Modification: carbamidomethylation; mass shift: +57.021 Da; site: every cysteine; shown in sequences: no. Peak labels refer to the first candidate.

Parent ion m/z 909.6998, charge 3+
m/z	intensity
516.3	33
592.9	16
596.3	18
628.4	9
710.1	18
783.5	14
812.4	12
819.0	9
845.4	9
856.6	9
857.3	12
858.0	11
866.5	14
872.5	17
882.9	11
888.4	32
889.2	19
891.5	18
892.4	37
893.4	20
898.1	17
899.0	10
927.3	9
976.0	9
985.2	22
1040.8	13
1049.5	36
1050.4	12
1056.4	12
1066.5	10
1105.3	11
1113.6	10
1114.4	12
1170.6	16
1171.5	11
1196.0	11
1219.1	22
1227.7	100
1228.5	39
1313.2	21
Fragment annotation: 596.3 y4; 812.4 y6 +TD; 927.3 y7 +D; 1056.4 y8 +E; 592.9 y9^2 +K; 628.4 y10^2 +A; 710.1 y11^2 +Y; 783.5 y12^2 +M(ox); 985.2 y15^2 +QQF; 1049.5 y16^2 +E; 1113.6 y17^2 +Q; 1170.6 y18^2 +N; 1227.7 y19^2 +N; 819.0 y19^3; 1066.5 b17^2; 976.0 y15-H2O^2
Sequence: LCNNQEQQFM(ox)YAKEDTDCCTR
Assignment confidence: 99%
Could also be: none found
Error: -2.0 ppm
Share of listed intensity explained: 43%
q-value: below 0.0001
Order not shown by the fragments: L1-C2, Q7-F9, T16-D17, C18-R21

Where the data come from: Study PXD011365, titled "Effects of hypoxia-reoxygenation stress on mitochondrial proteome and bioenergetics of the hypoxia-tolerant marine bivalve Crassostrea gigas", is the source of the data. This sample is of Magallana gigas origin. Experimental condition: material: gill mitochondria; extract: phosphoprotein-enriched mitochondrial proteins. For digestion, trypsin was used. Fragment tolerance: 0.5 m/z.